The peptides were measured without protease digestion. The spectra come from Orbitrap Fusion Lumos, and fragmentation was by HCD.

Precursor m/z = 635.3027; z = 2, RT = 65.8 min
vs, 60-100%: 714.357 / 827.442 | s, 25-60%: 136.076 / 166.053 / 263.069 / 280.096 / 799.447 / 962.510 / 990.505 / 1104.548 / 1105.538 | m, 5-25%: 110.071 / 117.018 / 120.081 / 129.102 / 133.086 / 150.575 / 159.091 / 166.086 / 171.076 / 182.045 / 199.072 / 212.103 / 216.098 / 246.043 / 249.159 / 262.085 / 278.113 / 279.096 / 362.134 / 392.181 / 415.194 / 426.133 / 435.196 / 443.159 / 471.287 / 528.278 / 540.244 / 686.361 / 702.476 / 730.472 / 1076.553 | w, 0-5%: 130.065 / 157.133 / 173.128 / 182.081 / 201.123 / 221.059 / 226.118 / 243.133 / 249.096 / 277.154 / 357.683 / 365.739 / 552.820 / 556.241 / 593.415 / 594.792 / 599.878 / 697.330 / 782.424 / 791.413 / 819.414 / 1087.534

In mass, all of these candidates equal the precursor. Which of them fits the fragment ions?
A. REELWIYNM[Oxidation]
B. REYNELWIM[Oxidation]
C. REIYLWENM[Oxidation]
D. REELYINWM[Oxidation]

A.

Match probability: 99%
Ion assignments: immonium Y = 136.076 | immonium W = 159.091 | y1 = 166.053 | y2-CH4SO = 216.098 | internal EL = 243.133 | internal IY-CO = 249.159 | y2-H2O = 262.085 | y2-NH3 = 263.069 | internal IY = 277.154 | internal YN = 278.113 | y2 = 280.096 | b5++ = 357.683 | b3 = 415.194 | y3-NH3 = 426.133 | y3 = 443.159 | b4 = 528.278 | y4 = 556.241 | a5 = 686.361 | b5-NH3 = 697.330 | b5 = 714.357 | y6-CH4SO = 791.413 | a6 = 799.447 | b6 = 827.442 | a7 = 962.510 | b7 = 990.505 | a8 = 1076.553 | b8 = 1104.548